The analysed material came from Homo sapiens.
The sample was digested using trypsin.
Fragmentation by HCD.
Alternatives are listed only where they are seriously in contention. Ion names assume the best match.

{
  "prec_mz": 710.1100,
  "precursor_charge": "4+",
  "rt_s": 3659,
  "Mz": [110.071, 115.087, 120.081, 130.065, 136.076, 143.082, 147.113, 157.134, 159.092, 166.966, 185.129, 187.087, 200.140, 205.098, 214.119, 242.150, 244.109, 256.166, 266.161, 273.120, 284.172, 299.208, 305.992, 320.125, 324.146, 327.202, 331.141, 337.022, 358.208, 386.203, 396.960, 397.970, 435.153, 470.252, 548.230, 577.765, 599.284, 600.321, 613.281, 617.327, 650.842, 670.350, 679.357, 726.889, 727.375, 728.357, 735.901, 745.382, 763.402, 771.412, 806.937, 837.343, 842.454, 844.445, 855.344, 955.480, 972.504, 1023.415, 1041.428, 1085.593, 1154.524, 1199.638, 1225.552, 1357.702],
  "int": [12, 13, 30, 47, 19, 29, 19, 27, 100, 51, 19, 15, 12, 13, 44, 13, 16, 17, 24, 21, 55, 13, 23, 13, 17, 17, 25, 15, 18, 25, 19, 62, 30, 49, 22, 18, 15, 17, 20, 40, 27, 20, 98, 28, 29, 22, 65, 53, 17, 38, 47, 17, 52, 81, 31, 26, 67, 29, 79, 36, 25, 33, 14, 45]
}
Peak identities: 147.11 y1 | 284.17 y2 | 470.25 y3 | 617.33 y4 | 745.38 y5 | 844.45 y6 | 972.50 y7 | 1085.59 y8 | 1199.64 y9 | 600.32 y9(2+) | 650.84 y10(2+) | 1357.70 y11 | 679.36 y11(2+) | 735.90 y12(2+) | 771.41 y13(2+) | 806.94 y14(2+) | 842.45 y15(2+) | 205.10 b2 | 320.13 b3 | 435.15 b4 | 548.23 b5 | 855.34 b8 | 1041.43 b9 | 1154.52 b10 | 1225.55 b11 | 266.16 y2-H2O | 728.36 y5-NH3 | 955.48 y7-NH3 | 670.35 y11-H2O(2+) | 726.89 y12-H2O(2+) | 727.38 y12-NH3(2+) | 187.09 b2-H2O | 837.34 b8-H2O | 1023.42 b9-H2O | 115.09 int(AA-CO) | 143.08 int(AA) | 157.13 int(LA-CO) | 185.13 int(LA) | 214.12 int(AAA) | 242.15 int(LQ) | 244.11 int(GW) | 256.17 int(LAA) | 273.12 int(GTN) | 324.15 int(WH) | 327.20 int(LAAA) | 331.14 int(SGW) | 386.20 int(LGTN) | 110.07 imm H | 120.08 imm F | 136.08 imm Y | 159.09 imm W
Peptide call: FGDDLYSGWLAAALGTNLQVQFWHK
Certainty: 0.99
Modifications: none
Chemical formula: C134H189N33O36
Calculated monoisotopic mass: 2836.3973 Da
Precursor error: +4.8 ppm
Bond coverage: 21 of 24
Protein's organism: Homo sapiens
Order not shown by the fragments: F1-G2, Y6-G8